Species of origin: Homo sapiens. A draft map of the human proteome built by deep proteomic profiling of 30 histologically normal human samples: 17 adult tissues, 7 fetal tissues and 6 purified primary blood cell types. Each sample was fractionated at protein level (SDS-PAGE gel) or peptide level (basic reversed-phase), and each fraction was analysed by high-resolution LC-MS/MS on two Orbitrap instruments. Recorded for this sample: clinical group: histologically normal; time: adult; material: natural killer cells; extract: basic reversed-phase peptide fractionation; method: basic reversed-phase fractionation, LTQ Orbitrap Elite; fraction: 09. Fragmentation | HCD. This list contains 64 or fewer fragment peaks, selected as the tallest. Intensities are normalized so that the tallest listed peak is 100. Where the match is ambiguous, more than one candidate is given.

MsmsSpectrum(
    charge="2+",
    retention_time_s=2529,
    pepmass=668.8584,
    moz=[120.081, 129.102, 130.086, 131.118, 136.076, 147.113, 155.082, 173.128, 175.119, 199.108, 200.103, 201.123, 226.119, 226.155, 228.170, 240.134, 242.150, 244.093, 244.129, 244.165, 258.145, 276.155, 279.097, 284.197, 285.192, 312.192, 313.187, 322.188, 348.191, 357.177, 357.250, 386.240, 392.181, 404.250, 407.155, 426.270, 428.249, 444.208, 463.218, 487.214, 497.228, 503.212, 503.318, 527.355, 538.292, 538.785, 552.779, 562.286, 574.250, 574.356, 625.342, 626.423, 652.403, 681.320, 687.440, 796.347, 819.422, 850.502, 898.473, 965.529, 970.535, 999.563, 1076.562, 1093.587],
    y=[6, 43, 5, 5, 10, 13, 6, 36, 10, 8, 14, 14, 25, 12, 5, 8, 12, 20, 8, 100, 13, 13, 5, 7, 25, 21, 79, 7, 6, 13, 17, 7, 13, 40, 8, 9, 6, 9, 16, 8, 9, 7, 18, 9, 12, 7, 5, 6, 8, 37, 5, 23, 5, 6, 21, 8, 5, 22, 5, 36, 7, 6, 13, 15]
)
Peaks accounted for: 129.102 y1-H2O, 130.086 y1-NH3, 136.076 imm Y, 147.113 y1, 226.119 b2-H2O, 244.129 b2, 258.145 y2-H2O, 276.155 y2, 284.197 internal IAV, 348.191 internal YIA, 357.177 internal LQD, 386.240 y3-H2O, 392.181 internal DYI, 404.250 y3, 407.155 internal QDY, 428.249 internal AVKE, 463.218 internal DYIA, 487.214 b4, 503.318 y4, 538.292 y9-H2O++, 538.785 y9-NH3++, 574.356 y5, 687.440 y6, 850.502 y7, 965.529 y8, 1076.562 y9-NH3, 1093.587 y9
Top candidate: [+43.0058]-SLQDYIAVKEK
Conf.: high
Lower-ranked matches: n/a
Modifications: carbamylation on the N-terminus
Molecular formula: C59H97N15O20
Theoretical neutral mass: 1335.7034 Da
Error: -0.9 ppm
Intensity explained: 44%
Cleavages seen: 9 of 10
Protein match: Small ribosomal subunit protein uS7 (RPS5, P46782)
Measured neutral mass: 1335.702 Da
Order not fixed by the main ion series: S1-L2